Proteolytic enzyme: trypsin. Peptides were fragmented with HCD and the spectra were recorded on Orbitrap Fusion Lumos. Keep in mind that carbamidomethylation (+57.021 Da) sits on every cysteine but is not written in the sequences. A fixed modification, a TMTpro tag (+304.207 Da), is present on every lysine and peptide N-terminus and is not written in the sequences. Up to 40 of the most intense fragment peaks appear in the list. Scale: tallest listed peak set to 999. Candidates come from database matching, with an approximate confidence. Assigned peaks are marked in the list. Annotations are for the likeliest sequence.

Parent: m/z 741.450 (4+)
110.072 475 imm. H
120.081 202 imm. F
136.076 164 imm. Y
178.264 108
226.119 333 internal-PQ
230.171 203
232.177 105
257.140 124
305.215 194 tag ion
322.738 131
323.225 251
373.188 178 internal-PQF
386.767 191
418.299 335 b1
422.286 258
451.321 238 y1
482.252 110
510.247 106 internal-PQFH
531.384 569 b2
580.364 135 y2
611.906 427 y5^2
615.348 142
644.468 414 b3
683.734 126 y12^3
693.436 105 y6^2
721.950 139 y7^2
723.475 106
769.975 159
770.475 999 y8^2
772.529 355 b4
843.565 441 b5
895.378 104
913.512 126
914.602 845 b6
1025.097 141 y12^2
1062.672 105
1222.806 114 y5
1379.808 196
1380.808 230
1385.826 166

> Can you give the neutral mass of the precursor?
M = (m/z − 1.00728) × 4 = 2961.771 Da.

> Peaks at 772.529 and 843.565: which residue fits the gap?
The difference is 71.036, which corresponds to alanine (A), residue mass 71.037.

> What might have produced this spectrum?
LLLQAAPQFHPGYPLKEK, probability 0.99